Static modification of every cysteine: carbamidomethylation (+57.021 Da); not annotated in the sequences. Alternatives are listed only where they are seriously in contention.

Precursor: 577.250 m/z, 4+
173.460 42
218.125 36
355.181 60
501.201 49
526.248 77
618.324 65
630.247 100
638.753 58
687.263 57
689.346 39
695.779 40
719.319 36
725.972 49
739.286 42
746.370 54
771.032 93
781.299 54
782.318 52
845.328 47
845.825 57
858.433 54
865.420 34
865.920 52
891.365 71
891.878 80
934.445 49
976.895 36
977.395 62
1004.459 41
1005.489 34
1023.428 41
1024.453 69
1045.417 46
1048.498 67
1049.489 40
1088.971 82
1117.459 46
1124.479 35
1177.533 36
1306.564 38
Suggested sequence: DERVTAGTSNEEECWNGHSK
Est. probability: 99%
Molecular formula: C92H140N30O38S
Theoretical neutral mass: 2304.9666 Da
Share of listed intensity explained: 54%
Backbone bonds with an ion: 11 of 19
Measured neutral mass: 2304.971 Da
Residues whose order the peaks leave open: D1-E2, R3-T5, T8-S9, E13-W15, N16-G17, S19-K20
Assigned peaks: 630.247 = z10^2; 526.248 = z5; 891.365 = c15^2; 1048.498 = c10; 618.324 = c5; 977.395 = c17^2 M+1; 355.181 = z3; 845.825 = z15^2 M+1; 687.263 = z11^2; 746.370 = c7; 781.299 = z13^2; 934.445 = c9; 501.201 = z8^2; 845.328 = z15^2; 1045.417 = c18^2; 1023.428 = z18^2; 689.346 = c6; 1306.564 = c12; 218.125 = z2; 976.895 = c17^2; 1177.533 = c11

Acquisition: Sampled organism(s): Mus musculus. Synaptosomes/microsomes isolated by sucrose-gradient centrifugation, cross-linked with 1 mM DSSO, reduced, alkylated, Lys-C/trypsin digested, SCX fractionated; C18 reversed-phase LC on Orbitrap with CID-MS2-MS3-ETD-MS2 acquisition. Sample conditions: run type: fraction series; strain: C57BL/6; material: cerebellum; extract: synaptosome fraction; treatment: DSSO cross-linking; fraction: SCX fraction 17. Proteins were cut into peptides with trypsin. Which instrument and fragmentation? LTQ Orbitrap Elite and ETD.